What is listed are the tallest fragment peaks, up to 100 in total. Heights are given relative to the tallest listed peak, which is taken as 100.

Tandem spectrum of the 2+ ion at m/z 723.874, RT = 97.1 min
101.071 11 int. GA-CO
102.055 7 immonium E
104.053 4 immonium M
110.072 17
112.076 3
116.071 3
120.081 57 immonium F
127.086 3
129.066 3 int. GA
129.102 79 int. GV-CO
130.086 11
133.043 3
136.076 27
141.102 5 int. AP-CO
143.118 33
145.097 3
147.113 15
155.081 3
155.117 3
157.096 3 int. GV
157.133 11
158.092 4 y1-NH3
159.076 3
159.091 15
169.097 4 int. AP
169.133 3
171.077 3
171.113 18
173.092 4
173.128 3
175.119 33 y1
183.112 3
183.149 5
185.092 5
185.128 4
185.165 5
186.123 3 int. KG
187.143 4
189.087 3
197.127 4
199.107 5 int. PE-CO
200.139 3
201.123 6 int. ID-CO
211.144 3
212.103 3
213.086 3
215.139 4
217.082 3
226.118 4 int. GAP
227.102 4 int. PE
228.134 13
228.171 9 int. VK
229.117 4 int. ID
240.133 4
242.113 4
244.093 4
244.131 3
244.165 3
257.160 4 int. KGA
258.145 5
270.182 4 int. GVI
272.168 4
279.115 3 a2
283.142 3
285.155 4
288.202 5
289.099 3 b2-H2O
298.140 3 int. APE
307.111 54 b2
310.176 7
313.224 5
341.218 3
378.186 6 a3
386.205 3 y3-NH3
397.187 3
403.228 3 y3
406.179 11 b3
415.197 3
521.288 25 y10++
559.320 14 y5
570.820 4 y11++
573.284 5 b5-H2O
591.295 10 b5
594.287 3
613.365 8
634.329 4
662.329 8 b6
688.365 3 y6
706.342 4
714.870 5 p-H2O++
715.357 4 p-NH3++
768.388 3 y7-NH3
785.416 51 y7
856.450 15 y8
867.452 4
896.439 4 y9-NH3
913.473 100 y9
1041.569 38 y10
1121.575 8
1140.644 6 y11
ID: [Formyl]-MFVKGAPEGVIDR
ID confidence: 80%
Next best: none close

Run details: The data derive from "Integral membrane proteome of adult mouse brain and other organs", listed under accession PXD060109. The sample under study is from Mus musculus. Conditions of this sample: genotype: wild type; material: skeletal muscle; extract: integral membrane fraction (carbonate-extracted); time: adult. Digested with trypsin.